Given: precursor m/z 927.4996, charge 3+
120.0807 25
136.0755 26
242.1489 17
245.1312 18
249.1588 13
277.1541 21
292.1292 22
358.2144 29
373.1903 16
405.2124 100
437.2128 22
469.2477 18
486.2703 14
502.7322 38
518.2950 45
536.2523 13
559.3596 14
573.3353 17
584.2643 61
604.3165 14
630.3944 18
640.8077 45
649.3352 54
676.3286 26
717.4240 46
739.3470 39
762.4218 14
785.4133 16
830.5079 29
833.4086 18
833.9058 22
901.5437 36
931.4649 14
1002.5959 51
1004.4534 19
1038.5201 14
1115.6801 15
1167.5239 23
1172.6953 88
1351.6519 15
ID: DRIHSTYMYLAGSIGLTALSAIAISR (0.99)
Modifications: none | Molecular formula: C123H202N34O37S | Precursor mass error: +2.8 ppm | Bonds covered: 13 of 25 | Protein: Growth hormone-inducible transmembrane protein (GHITM, Q9H3K2) | Residues: 122-147 | Order not shown by the fragments: D1-Y7, G12-I14, I22-R26
Fragment matches:
120.0807 25 ?
136.0755 26 imm. Y
242.1489 17 int(LAG)
245.1312 18 ?
249.1588 13 int(YL-CO)
277.1541 21 int(YL)
292.1292 22 ?
358.2144 29 y3-NH3
373.1903 16 ?
405.2124 100 int(YLAG)
437.2128 22 b7++
469.2477 18 ?
486.2703 14 ?
502.7322 38 b8++
518.2950 45 ?
536.2523 13 ?
559.3596 14 y5
573.3353 17 ?
584.2643 61 b9++
604.3165 14 ?
630.3944 18 y6
640.8077 45 b10++
649.3352 54 ?
676.3286 26 b11++
717.4240 46 y7
739.3470 39 b13-H2O++
762.4218 14 ?
785.4133 16 ?
830.5079 29 y8
833.4086 18 b15++
833.9058 22 b15++ M+1
901.5437 36 y9
931.4649 14 b17-H2O++
1002.5959 51 y10
1004.4534 19 b8
1038.5201 14 ?
1115.6801 15 y11
1167.5239 23 b9
1172.6953 88 y12
1351.6519 15 b11

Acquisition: Sample organism: Homo sapiens. Peptides were generated by digestion with trypsin. MS2 fragmentation method: HCD.